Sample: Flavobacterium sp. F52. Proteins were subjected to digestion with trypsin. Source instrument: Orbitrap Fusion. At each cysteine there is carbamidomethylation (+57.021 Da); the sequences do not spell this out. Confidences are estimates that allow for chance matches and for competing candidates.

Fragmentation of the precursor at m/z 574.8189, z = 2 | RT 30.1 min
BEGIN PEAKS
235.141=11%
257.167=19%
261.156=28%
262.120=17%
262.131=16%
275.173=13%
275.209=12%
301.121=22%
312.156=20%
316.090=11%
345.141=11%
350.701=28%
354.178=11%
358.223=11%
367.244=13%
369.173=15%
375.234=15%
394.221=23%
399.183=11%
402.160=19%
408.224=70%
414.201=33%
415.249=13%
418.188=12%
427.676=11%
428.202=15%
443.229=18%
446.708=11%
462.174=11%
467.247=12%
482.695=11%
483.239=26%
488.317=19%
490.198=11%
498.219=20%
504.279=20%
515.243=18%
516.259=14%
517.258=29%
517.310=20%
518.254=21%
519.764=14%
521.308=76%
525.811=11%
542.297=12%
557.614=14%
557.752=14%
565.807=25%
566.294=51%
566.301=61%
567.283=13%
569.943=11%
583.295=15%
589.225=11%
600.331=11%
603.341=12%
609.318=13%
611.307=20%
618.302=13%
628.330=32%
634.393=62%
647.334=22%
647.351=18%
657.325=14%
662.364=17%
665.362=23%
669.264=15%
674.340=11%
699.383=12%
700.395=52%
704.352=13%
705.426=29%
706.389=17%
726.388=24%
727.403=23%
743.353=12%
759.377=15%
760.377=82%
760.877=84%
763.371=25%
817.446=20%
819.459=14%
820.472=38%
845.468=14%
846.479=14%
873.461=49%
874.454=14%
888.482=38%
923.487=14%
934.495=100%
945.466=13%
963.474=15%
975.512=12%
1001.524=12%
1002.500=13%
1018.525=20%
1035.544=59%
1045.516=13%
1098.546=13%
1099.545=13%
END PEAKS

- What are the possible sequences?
  LTDNALIFNK - 99%

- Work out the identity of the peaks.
  y8 at 934.495, y4 at 521.308, y3 at 408.224, y5 at 634.393, prec-17^2+ at 566.301, y9 at 1035.544, b8 at 888.482, internal-DNAL at 414.201, b6 at 628.330, y6 at 705.426, y2 at 261.156, prec-18^2+ at 565.807, b5-17 at 498.219, y9-17 at 1018.525, b3-18 at 312.156, y4-17 at 504.279, b6-17 at 611.307, internal-TDNA at 402.160, b5 at 515.243, a6 at 600.331
Probably co-isolated: GFGNIHPGEDPDLSIR (3+, m/z 575.28): b3 at 262.120, y3 at 375.234, y4 at 488.317, y6 at 700.395, y10 at 1098.546